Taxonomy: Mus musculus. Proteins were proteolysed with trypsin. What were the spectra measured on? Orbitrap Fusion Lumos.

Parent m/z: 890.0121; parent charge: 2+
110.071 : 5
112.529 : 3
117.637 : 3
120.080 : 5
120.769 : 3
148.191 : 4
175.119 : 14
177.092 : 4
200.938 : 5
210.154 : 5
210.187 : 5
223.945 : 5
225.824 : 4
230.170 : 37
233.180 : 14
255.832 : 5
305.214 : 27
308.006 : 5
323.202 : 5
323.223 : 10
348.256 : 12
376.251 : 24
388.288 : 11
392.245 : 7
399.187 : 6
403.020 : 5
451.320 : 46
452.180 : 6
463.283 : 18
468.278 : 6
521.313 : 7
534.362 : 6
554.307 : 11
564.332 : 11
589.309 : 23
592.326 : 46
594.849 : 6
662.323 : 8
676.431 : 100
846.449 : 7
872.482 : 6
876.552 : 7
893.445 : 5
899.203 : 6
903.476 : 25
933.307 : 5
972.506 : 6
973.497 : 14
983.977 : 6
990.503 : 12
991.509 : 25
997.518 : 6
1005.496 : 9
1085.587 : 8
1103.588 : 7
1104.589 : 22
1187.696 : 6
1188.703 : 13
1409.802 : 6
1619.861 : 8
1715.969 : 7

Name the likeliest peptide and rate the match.
[TMTpro]-ASEPVDSLPQK[TMTpro] (0.99)

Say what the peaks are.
[(305.21, "cleaved tag"), (348.26, "a1+"), (376.25, "b1+"), (399.19, "internal PVDS"), (451.32, "y1+"), (463.28, "b2+"), (564.33, "a3+"), (592.33, "b3+"), (676.43, "y3+"), (876.55, "y5+"), (903.48, "b6+"), (990.50, "b7+"), (1085.59, "b8-H2O+"), (1103.59, "b8+"), (1187.70, "y8+")]

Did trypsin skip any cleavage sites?
No, none.